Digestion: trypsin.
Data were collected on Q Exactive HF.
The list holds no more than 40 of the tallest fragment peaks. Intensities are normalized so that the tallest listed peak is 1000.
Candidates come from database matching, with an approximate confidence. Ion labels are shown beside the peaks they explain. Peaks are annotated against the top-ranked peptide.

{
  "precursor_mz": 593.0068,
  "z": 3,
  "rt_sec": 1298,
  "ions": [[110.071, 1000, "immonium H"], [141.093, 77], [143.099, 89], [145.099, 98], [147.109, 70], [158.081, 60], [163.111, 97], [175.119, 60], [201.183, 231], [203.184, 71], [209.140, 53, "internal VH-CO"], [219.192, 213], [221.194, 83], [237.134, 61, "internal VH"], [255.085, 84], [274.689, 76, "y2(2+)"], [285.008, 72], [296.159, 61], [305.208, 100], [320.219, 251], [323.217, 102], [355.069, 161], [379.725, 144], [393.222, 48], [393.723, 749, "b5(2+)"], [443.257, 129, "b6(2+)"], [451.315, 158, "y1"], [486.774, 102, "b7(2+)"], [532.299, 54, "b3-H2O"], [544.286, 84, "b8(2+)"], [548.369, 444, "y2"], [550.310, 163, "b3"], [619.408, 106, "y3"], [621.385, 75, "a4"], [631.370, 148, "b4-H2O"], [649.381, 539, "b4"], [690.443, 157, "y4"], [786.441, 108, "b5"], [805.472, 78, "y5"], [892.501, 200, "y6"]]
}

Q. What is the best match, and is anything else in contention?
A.
1. (itraq8)-GTSVHVSN(deam)AAPK(itraq8) | 0.99

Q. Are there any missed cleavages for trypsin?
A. No site was missed.

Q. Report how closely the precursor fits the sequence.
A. Error -0.3 ppm vs. calculated m/z 593.0070.

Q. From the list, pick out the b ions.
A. b3, b4, b5, b6, b7 and b8.